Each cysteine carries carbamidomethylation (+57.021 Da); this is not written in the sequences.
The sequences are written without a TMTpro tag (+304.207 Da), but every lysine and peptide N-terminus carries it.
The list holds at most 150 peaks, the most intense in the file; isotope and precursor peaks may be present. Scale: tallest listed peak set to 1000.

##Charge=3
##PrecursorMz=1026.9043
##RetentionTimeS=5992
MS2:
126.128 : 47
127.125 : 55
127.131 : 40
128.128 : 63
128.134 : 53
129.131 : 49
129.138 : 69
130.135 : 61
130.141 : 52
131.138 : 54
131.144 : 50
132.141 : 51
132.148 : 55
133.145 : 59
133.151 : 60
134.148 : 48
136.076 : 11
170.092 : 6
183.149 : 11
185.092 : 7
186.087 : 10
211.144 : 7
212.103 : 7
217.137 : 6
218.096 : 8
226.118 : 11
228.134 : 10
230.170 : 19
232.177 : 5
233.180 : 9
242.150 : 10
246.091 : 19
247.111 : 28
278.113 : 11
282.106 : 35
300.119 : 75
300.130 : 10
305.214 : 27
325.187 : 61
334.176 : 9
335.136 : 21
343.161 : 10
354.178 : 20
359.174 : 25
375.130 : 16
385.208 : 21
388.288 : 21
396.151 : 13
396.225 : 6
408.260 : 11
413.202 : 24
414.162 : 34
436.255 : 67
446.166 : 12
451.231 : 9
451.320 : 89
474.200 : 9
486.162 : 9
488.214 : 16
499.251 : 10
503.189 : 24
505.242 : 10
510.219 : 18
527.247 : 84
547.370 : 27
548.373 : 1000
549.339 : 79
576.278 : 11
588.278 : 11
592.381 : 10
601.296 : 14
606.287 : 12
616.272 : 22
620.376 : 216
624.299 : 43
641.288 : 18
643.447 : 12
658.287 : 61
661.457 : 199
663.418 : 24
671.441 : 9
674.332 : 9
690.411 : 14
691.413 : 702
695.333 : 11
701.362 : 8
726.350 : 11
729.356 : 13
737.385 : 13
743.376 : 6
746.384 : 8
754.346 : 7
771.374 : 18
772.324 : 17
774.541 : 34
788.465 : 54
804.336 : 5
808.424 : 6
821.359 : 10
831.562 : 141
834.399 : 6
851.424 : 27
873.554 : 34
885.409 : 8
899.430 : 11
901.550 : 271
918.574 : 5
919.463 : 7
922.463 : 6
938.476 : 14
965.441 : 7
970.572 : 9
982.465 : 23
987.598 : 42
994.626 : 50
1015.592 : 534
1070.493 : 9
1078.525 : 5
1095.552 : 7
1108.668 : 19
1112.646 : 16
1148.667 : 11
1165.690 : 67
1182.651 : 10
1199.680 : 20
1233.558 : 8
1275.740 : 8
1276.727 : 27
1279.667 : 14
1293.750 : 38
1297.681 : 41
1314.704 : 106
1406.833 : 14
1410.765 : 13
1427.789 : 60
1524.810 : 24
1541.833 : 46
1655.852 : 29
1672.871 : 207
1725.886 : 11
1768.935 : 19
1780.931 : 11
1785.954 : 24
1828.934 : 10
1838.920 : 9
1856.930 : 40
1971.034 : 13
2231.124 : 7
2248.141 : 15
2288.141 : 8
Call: MLAAPINPSDINMIQGNYGLLPK
Probability: 0.99
Other contenders: none in contention
Modified residues: only the fixed ones; Precursor error: +0.3 ppm; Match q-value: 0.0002; Taxon: Rattus norvegicus; Precursor neutral mass: 3077.691 Da
Peak labels: 451.32 (y1); 548.37 (y2); 661.46 (y3); 774.54 (y4); 831.56 (y5); 994.63 (y6); 1108.67 (y7); 1165.69 (y8); 1293.75 (y9); 1406.83 (y10); 436.26 (b1); 549.34 (b2); 620.38 (b3); 691.41 (b4); 788.47 (b5); 901.55 (b6); 1015.59 (b7); 1112.65 (b8); 1199.68 (b9); 1314.70 (b10); 1427.79 (b11); 1541.83 (b12); 1672.87 (b13); 1785.95 (b14); 1971.03 (b16); 2248.14 (b18); 643.45 (y3-H2O); 1148.67 (y8-NH3); 1276.73 (y9-NH3); 1182.65 (b9-NH3); 1297.68 (b10-NH3); 1410.77 (b11-NH3); 1524.81 (b12-NH3); 1655.85 (b13-NH3); 1768.94 (b14-NH3); 2231.12 (b18-NH3); 2288.14 (b19-NH3); 408.26 (a1); 592.38 (a3); 663.42 (a4); 873.55 (a6); 987.60 (a7); 183.15 (internal PI-CO); 185.09 (internal PS); 186.09 (internal QG); 211.14 (internal PI); 212.10 (internal NP); 218.10 (internal NM-CO); 228.13 (internal IN); 242.15 (internal IQ); 246.09 (internal NM); 278.11 (internal NY); 282.11 (internal PSD-H2O); 300.12 (internal PSD); 300.13 (internal QGN); 325.19 (internal PIN); 334.18 (internal YGL); 335.14 (internal GNY); 343.16 (internal DIN); 359.17 (internal INM); 396.23 (internal APIN); 413.20 (internal PSDI); 414.16 (internal NPSD); 474.20 (internal DINM); 527.25 (internal PSDIN); 624.30 (internal PINPSD); 658.29 (internal PSDINM); 136.08 (Imm-Y); 305.21 (whole tag); 126.13 (tag reporter); 127.13 (tag reporter); 127.13 (tag reporter); 128.13 (tag reporter); 128.13 (tag reporter); 129.13 (tag reporter); 129.14 (tag reporter); 130.14 (tag reporter); 130.14 (tag reporter); 131.14 (tag reporter); 131.14 (tag reporter); 132.14 (tag reporter); 132.15 (tag reporter); 133.15 (tag reporter); 133.15 (tag reporter); 134.15 (tag reporter)

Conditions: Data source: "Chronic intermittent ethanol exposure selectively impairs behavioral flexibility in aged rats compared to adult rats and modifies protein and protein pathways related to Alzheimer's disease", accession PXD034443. Source species: Rattus norvegicus. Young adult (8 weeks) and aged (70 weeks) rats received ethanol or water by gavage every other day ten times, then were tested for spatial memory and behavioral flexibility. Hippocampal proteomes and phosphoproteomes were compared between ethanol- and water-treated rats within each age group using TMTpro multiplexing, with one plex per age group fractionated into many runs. Conditions of this sample: material: hippocampus; time: young adult (8 weeks old at start); tmt mix: ethanol gavage and water gavage rats; fraction: 17. Digestion protease: trypsin. Instrument for these spectra: Q Exactive HF.